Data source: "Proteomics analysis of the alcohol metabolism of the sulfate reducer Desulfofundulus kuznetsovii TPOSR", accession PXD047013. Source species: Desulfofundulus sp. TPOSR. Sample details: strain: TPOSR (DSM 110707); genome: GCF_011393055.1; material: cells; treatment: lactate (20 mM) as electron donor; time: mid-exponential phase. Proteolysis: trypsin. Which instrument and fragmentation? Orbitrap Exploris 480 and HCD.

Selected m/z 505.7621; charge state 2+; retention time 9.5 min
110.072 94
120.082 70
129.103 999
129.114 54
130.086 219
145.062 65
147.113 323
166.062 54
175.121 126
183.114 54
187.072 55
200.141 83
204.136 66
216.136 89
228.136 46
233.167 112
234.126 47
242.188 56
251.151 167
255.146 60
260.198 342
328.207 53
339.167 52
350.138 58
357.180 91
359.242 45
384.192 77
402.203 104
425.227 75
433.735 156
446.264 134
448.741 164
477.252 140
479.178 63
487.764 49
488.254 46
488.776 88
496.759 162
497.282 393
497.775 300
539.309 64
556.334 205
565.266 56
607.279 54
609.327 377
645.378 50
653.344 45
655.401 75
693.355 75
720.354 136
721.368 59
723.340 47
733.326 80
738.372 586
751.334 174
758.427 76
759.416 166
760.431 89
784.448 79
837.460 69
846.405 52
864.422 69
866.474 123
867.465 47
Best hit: GSKEYGEIK
Probability: 0.99
Could also be: nothing close
Elemental formula: C44H71N11O16; Precursor error: +1.6 ppm; Intensity explained: 59%; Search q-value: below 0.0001; From protein: Cob(I)alamin adenosyltransferase (SAMN02745219_00706, A0A1M6CJS3); Residues: 47-55; Precursor neutral mass: 1009.510 Da
What each peak is: 147.113: y1 | 260.198: y2 | 446.264: y4 | 609.327: y5 | 738.372: y6 | 866.474: y7 | 433.735: y7²⁺ | 477.252: y8²⁺ | 145.062: b2 | 402.203: b4 | 565.266: b5 | 751.334: b7 | 864.422: b8 | 129.103: y1-H2O | 130.086: y1-NH3 | 242.188: y2-H2O | 720.354: y6-H2O | 425.227: y7-NH3²⁺ | 255.146: b3-H2O | 384.192: b4-H2O | 733.326: b7-H2O | 846.405: b8-H2O | 723.340: a7 | 496.759: p-H2O²⁺ | 187.072: GE internal | 216.136: SK internal | 350.138: EYG internal | 479.178: EYGE internal